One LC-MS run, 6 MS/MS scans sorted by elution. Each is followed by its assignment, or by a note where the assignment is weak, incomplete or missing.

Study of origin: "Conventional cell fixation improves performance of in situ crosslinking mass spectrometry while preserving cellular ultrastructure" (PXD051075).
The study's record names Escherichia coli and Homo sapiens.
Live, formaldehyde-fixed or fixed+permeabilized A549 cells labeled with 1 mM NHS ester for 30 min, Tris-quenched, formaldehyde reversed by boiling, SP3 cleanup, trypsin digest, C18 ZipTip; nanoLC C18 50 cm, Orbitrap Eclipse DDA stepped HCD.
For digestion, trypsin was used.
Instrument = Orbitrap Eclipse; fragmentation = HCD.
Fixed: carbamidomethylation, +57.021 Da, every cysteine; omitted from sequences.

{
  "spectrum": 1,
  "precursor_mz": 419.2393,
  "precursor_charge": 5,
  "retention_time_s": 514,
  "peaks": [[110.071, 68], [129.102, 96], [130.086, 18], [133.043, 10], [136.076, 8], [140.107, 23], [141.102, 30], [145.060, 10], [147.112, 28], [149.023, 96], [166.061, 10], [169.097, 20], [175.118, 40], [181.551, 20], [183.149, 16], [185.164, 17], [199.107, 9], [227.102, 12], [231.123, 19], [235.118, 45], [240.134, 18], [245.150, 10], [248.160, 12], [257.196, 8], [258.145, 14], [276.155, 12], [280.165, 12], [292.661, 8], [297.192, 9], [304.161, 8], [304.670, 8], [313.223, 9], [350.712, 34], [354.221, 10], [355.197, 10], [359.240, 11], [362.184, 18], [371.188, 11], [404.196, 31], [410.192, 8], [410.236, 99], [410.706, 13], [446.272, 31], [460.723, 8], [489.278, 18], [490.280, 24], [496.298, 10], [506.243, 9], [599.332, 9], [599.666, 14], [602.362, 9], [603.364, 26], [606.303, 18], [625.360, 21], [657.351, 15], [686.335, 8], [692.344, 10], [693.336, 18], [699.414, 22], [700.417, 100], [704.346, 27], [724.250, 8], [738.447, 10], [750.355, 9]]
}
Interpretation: no reliable match

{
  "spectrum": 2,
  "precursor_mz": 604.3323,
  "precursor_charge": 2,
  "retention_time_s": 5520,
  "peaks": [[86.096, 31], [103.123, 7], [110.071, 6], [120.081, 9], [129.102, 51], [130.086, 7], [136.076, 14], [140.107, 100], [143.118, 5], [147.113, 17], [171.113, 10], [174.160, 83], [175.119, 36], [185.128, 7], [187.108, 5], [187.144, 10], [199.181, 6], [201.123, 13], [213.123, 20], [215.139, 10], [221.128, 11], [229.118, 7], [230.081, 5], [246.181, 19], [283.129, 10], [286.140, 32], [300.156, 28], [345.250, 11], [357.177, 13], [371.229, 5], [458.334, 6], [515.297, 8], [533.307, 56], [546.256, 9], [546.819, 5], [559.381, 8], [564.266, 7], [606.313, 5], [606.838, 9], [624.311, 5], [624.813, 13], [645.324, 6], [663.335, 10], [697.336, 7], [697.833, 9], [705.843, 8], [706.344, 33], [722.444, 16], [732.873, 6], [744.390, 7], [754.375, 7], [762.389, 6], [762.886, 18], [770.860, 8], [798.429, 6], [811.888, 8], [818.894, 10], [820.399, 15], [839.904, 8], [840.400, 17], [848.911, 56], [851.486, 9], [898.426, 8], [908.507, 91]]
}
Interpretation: DK(prop)GEYTLVVK
Match confidence: 90%
Runners-up: none found
Modifications: propionylation on K2; Formula: C55H90N12O18; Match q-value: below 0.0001; Taxon: Homo sapiens; Order not shown by the fragments: none
Assigned peaks:
y8: 908.507
y1-18: 129.102
imm. L/I: 86.096
b2: 300.156
y2: 246.181
y1: 147.113
y6: 722.444
imm. Y: 136.076
b3: 357.177
y3: 345.250
b2-17: 283.129
y7: 851.486
y5: 559.381
y1-17: 130.086
y4: 458.334
y9^2+: 546.819

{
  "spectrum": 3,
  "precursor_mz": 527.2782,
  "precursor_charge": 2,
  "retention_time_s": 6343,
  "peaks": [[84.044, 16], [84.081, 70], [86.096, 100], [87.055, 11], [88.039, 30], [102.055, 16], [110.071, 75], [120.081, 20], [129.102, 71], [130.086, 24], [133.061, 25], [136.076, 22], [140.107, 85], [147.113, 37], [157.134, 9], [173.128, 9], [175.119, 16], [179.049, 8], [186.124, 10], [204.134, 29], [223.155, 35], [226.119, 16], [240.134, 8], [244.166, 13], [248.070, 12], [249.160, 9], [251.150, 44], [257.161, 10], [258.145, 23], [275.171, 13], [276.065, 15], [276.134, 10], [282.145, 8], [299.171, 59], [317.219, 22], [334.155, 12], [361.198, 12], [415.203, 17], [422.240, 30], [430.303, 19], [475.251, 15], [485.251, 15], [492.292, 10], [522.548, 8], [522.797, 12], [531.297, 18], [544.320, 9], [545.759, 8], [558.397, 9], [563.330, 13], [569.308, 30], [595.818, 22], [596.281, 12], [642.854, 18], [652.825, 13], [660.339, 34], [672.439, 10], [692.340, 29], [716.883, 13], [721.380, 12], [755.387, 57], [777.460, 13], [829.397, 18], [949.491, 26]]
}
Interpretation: NK(prop)WFFQK
Match confidence: 90%
Runners-up: none found
Modifications: propionylation on K2; Formula: C53H72N12O11; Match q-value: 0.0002; Taxon: Homo sapiens; Order not shown by the fragments: N1-K2
Assigned peaks:
y1-18: 129.102
imm. K-17: 84.081
b2: 299.171
y5: 755.387
y1: 147.113
y4: 569.308
y3: 422.240
y1-17: 130.086
y2-17: 258.145
imm. F: 120.081
imm. Q-17: 84.044
b3: 485.251
y2: 275.171
a1: 87.055
y2-18: 257.161
b2-17: 282.145

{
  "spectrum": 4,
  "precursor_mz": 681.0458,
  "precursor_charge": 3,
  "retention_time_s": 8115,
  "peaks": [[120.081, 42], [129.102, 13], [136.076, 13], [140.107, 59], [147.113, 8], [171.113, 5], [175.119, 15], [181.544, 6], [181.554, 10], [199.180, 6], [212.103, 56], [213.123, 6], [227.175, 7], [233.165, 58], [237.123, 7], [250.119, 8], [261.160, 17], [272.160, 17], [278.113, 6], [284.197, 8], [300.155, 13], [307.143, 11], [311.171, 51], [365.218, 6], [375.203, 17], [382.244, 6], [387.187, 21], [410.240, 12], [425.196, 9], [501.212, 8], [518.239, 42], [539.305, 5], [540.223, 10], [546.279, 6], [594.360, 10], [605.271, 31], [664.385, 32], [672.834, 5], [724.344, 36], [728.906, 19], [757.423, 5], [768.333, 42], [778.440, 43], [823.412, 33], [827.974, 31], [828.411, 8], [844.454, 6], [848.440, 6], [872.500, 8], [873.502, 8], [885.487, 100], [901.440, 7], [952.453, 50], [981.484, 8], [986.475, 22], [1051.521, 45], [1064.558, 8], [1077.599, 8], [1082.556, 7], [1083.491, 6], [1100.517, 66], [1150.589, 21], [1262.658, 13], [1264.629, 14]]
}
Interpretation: SK(prop)DVVEPLLRPQWYVR
Match confidence: 40%
Runners-up: anything else (60%)
Assigned peaks:
y14^2+: 885.487
y12^2+: 778.440
y10^2+: 664.385
y13^2+: 827.974
b3: 387.187
y11^2+: 728.906
b2: 272.160
y1: 175.119
imm. Y: 136.076
y6: 848.440

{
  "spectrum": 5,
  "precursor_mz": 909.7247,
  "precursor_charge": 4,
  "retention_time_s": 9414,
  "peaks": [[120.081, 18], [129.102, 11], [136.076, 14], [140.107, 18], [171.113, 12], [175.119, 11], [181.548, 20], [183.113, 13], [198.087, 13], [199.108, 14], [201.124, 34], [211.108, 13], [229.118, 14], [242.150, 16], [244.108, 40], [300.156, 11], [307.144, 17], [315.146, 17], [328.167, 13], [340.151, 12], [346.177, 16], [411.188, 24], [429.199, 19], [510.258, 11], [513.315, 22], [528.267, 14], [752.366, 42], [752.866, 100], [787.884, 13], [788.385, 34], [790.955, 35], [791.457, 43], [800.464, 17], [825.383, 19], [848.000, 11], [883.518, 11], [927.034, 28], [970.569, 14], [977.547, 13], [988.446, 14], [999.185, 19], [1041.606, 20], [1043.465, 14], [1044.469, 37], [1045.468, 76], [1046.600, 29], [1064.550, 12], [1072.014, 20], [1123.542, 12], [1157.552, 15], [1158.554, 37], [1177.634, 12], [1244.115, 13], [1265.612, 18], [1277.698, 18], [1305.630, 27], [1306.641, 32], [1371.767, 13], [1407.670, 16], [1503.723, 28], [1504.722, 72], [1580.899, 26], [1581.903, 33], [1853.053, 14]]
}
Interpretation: EVEAVIPDHCIFASNTSALPISEIAAVSK(prop)RPEK at M+1
Match confidence: 40%
Runners-up: anything else (60%)
Assigned peaks:
y14^2+ 13C: 791.457
y14^2+: 790.955
a2: 201.124
y14 13C: 1581.903
y14: 1580.899
b4-18: 411.188
y9: 1041.606
b4: 429.199
imm. F: 120.081
y6: 800.464
b2: 229.118
y8: 970.569
b5: 528.267
b2-18: 211.108
b3-18: 340.151
y22-18^2+: 1177.634
b5-18: 510.258
y1-18: 129.102

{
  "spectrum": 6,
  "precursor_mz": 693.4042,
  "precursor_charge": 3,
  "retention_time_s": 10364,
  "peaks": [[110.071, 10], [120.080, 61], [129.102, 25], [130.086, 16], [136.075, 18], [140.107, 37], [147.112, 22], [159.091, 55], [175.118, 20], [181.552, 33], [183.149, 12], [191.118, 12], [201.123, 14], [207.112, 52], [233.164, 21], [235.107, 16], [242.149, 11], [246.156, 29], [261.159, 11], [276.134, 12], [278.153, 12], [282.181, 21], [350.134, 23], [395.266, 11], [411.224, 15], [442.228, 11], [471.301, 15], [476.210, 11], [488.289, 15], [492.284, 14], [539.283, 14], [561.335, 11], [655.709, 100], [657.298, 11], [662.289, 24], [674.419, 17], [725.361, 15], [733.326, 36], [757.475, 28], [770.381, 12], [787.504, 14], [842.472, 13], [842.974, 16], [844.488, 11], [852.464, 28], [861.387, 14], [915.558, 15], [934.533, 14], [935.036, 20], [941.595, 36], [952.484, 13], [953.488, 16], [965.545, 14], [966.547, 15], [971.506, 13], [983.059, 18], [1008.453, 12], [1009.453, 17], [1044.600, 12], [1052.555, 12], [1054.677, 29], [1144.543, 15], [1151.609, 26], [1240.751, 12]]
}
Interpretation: IPK(prop)EQWWLK(prop)LRPLMK
Match confidence: 90%
Runners-up: none found
Modifications: propionylation on K3 and propionylation on K9; Formula: C101H160N24O21S; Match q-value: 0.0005; Taxon: Homo sapiens; Order not shown by the fragments: E4-W6, L10-R11
Assigned peaks:
y14^3+: 655.709
imm. W: 159.091
y7: 941.595
y8: 1054.677
y6: 757.475
y1-18: 129.102
y1: 147.112
y13^2+ 13C: 935.036
y14^2+: 983.059
y1-17: 130.086
y12^2+ 13C: 842.974
y7^2+: 471.301
b14^2+: 966.547
PK(prop)E internal: 411.224
y4: 488.289
PK(prop)EQW internal: 725.361
y13^2+: 934.533
PK(prop)EQ internal: 539.283
y12^2+: 842.472
a2: 183.149
y2: 278.153
y9: 1240.751
b3: 395.266
b12^2+: 844.488
K(prop)EQ internal: 442.228